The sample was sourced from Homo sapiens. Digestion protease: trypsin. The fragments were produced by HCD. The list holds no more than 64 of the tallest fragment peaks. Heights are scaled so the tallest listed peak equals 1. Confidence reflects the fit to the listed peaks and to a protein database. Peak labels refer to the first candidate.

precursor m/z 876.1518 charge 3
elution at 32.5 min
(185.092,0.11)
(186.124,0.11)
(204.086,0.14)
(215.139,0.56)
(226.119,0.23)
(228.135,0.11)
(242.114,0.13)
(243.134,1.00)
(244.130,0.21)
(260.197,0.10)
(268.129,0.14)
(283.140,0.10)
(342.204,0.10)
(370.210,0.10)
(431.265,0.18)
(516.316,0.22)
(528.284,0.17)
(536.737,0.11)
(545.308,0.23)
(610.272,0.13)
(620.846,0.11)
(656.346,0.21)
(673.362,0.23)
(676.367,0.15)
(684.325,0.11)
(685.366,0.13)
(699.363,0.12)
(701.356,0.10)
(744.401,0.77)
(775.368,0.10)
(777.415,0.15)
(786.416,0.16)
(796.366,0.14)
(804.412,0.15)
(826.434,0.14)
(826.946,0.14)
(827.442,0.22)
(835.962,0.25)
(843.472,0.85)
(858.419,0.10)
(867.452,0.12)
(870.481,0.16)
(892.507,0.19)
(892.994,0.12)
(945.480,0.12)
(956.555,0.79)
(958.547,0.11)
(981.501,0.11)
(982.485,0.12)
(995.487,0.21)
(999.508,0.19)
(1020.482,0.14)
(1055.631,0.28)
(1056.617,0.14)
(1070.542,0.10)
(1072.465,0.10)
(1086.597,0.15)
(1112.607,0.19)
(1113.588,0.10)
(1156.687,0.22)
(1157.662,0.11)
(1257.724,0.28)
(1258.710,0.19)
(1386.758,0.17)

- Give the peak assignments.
  260.20	y2
431.27	y4
545.31	y5
673.36	y6
744.40	y7
843.47	y8
956.56	y9
1055.63	y10
1156.69	y11
1257.72	y12
1386.76	y13
243.13	b2
342.20	b3
699.36	b6
999.51	b9
1112.61	b10
620.85	b11 2+
685.37	b12 2+
786.42	b14 2+
835.96	b15 2+
892.51	b16 2+
528.28	y5-NH3
656.35	y6-NH3
826.43	y8-NH3
867.45	b8-NH3
981.50	b9-H2O
982.49	b9-NH3
676.37	b12-H2O 2+
777.42	b14-H2O 2+
826.95	b15-H2O 2+
827.44	b15-NH3 2+
215.14	a2
870.48	precursor-NH3 3+
186.12	internal GK
228.14	internal NI
244.13	internal DK

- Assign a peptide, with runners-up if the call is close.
    IEVDKNGKDLKETTVLVAQNGNIK (confidence 99%)

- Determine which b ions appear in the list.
  b2, b3, b6, b9, b10, b11, b12, b14, b15 and b16.